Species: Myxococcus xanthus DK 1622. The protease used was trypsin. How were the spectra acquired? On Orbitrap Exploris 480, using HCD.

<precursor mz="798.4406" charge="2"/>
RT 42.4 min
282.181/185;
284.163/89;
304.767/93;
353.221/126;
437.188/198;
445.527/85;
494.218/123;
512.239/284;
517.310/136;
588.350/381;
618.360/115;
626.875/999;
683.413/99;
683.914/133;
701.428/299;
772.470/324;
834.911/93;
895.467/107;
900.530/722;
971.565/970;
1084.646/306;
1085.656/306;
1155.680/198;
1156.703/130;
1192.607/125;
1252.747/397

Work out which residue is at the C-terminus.
R, that is, arginine.

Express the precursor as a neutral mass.
1594.867 Da, which is the difference m/z − 1.00728 multiplied by 2.

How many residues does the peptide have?
15 residues in total.

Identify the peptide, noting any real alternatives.
DDLPALAQALAQTLR [secure]

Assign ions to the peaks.
mz,ion
517.310,y4
588.350,y5
701.428,y6
772.470,y7
900.530,y8
971.565,y9
1084.646,y10
1155.680,y11
1252.747,y12
626.875,y12²⁺
683.413,y13²⁺
512.239,b5
895.467,b9
618.360,y12-NH3²⁺
494.218,b5-H2O
282.181,internal LPA
353.221,internal PALA
683.914,y13²⁺ 13C
1085.656,y10 13C

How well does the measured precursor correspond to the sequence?
The m/z should be 798.4412 in theory, so the error is -0.8 ppm.

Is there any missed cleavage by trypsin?
No.

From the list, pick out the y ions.
y4, y5, y6, y7, y8, y9, y10, y11, y12 and y13.

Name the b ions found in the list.
b5 and b9.